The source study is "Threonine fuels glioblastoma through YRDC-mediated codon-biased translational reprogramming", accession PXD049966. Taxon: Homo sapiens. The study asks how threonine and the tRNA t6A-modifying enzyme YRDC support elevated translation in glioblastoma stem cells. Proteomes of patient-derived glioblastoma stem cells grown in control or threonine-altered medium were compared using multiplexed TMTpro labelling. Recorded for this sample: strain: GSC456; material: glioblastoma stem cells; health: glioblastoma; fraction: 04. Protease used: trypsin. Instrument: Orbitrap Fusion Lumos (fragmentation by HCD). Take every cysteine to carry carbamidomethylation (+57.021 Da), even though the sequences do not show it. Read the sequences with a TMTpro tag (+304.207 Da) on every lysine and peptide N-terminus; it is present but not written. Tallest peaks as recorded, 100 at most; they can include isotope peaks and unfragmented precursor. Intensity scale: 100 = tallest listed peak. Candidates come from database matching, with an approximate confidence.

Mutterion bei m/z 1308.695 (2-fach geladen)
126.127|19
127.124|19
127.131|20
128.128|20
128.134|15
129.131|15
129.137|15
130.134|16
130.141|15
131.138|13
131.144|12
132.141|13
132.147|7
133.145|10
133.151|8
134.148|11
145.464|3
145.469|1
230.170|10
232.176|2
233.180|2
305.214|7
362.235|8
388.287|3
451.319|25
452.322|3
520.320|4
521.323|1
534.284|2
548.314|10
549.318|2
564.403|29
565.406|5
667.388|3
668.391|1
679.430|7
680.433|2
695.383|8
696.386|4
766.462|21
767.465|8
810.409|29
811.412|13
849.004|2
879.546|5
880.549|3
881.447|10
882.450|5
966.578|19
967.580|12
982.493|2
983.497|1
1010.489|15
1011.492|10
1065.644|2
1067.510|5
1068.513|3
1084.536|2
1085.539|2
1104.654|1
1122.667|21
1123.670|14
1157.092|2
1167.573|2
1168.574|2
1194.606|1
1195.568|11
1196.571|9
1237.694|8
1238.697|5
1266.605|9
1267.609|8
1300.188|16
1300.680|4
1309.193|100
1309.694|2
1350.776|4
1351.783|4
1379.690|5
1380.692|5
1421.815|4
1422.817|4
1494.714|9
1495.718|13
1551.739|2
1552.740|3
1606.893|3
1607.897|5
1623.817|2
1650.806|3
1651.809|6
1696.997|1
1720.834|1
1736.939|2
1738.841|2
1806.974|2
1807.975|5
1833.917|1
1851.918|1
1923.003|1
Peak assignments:
451.319,y1+
564.403,y2+
679.430,y3+
766.462,y4+
879.546,y5+
966.578,y6+
1065.644,y7+
1122.667,y8+
1237.694,y9+
1350.776,y10+
1421.815,y11+
1606.893,y13+
1806.974,y15+
362.235,b1+
548.314,b2+
695.383,b3+
810.409,b4+
881.447,b5+
1010.489,b6+
1067.510,b7+
1195.568,b8+
1266.605,b9+
1379.690,b10+
1494.714,b11+
1551.739,b12+
1650.806,b13+
1104.654,y8-H2O+
520.320,a2+
667.388,a3+
982.493,a6+
1167.573,a8+
1300.188,precursor-NH3++
305.214,cleaved tag
126.127,tag reporter
127.124,tag reporter
127.131,tag reporter
128.128,tag reporter
128.134,tag reporter
129.131,tag reporter
129.137,tag reporter
130.134,tag reporter
130.141,tag reporter
131.138,tag reporter
131.144,tag reporter
132.141,tag reporter
132.147,tag reporter
133.145,tag reporter
133.151,tag reporter
134.148,tag reporter
452.322,y1+ isotope
521.323,a2+ isotope
549.318,b2+ isotope
565.406,y2+ isotope
668.391,a3+ isotope
680.433,y3+ isotope
696.386,b3+ isotope
767.465,y4+ isotope
811.412,b4+ isotope
880.549,y5+ isotope
882.450,b5+ isotope
967.580,y6+ isotope
983.497,a6+ isotope
1011.492,b6+ isotope
1068.513,b7+ isotope
1123.670,y8+ isotope
1168.574,a8+ isotope
1196.571,b8+ isotope
1238.697,y9+ isotope
1267.609,b9+ isotope
1300.680,precursor-NH3++ isotope
1351.783,y10+ isotope
1380.692,b10+ isotope
1422.817,y11+ isotope
1495.718,b11+ isotope
1607.897,y13+ isotope
1651.809,b13+ isotope
Sequences that fit:
1) GWFDAEGQALDGVSISDLK, probability 99%
Matched intensity: 82%
Bonds covered: 18 of 18
Source protein: Replication protein A 70 kDa DNA-binding subunit (RPA1, P27694)
Residues: 413-431
Protein's organism: Homo sapiens